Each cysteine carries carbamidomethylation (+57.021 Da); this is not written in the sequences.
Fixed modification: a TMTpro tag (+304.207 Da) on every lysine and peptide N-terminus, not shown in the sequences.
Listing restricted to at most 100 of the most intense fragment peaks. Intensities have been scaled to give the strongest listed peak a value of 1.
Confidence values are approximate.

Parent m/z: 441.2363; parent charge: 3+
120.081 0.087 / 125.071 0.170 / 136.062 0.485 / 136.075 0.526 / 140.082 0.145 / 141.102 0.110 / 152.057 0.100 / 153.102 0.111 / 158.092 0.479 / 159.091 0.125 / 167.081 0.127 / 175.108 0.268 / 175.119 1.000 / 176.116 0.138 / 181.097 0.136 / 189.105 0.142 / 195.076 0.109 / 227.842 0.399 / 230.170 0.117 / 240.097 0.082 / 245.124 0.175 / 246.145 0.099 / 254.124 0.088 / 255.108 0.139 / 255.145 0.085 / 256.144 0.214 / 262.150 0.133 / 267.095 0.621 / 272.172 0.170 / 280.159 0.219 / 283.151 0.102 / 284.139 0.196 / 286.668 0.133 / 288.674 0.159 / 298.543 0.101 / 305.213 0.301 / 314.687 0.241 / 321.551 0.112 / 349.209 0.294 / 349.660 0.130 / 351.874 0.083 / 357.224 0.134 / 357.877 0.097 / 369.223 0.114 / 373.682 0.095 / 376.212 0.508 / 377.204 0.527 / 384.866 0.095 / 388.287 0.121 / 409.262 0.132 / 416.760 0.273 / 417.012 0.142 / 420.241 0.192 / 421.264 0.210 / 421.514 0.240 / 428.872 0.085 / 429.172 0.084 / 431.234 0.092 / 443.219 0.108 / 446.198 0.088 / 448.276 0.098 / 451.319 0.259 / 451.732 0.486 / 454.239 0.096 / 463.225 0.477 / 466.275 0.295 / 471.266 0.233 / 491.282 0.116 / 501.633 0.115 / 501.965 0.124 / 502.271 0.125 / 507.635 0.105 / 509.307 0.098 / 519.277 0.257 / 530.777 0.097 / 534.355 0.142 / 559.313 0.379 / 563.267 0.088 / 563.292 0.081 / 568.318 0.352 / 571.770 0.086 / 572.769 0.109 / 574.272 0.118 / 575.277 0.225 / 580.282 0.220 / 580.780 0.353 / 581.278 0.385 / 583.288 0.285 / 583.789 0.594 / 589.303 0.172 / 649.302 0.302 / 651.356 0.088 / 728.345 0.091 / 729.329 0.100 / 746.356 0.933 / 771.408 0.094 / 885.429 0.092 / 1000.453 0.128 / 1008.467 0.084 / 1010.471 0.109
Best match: DRPWSNSR
Certainty: 0.99
Mods: only the fixed ones; Calculated monoisotopic mass: 1320.6859 Da; Error: +0.9 ppm; Explained intensity: 29%; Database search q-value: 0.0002; From protein: CDC42 small effector protein 1 (CDC42SE1, Q9NRR8); Protein positions: 70-77; Species: Homo sapiens; Observed mass: 1320.687 Da; Order not shown by the fragments: S5-N6
Peak labels:
158.092  y1-NH3
159.091  W immonium
175.119  y1
245.124  y2-NH3
262.150  y2
280.159  b2-NH3++
288.674  b2++
305.213  whole tag
373.682  y6++
420.241  b1
443.219  y7-NH3++
446.198  y4-NH3
451.732  y7++
463.225  y4
530.777  b6++
559.313  b2-NH3
649.302  y5
728.345  y6-H2O
729.329  y6-NH3
746.356  y6
885.429  y7-NH3

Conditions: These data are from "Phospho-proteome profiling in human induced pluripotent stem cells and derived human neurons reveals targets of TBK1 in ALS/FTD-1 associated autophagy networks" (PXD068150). Biological source: Homo sapiens. Experimental condition: method: TMTpro 18-plex, Orbitrap HCD MS2. Digested with trypsin. Ions fragmented via HCD.